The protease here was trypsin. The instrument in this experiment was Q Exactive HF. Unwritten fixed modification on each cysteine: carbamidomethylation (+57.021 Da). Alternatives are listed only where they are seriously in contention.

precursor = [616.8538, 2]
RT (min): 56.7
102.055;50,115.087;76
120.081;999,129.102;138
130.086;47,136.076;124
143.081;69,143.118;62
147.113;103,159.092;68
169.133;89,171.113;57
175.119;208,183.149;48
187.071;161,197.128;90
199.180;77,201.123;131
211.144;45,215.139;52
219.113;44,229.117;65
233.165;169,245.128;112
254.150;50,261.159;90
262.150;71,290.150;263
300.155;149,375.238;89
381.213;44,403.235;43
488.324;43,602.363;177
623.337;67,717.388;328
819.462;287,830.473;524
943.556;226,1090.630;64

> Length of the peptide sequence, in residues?
11 residues long.

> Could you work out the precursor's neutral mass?
The calculation (m/z − 1.00728) × 2 returns 1231.693 Da.

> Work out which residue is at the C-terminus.
R (arginine).

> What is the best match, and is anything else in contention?
AAFLLDNLLSR
Assignment confidence: near certain, 99%

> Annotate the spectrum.
115.087 (a2) | 120.081 (imm. F) | 143.081 (b2) | 175.119 (y1) | 201.123 (LS internal) | 219.113 (AF internal) | 229.117 (LD internal) | 233.165 (FL-CO internal) | 261.159 (FL internal) | 262.150 (y2) | 290.150 (b3) | 375.238 (y3) | 403.235 (b4) | 488.324 (y4) | 602.363 (y5) | 717.388 (y6) | 830.473 (y7) | 943.556 (y8) | 1090.630 (y9)

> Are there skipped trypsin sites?
None were missed.

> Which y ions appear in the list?
y1, y2, y3, y4, y5, y6, y7, y8 and y9.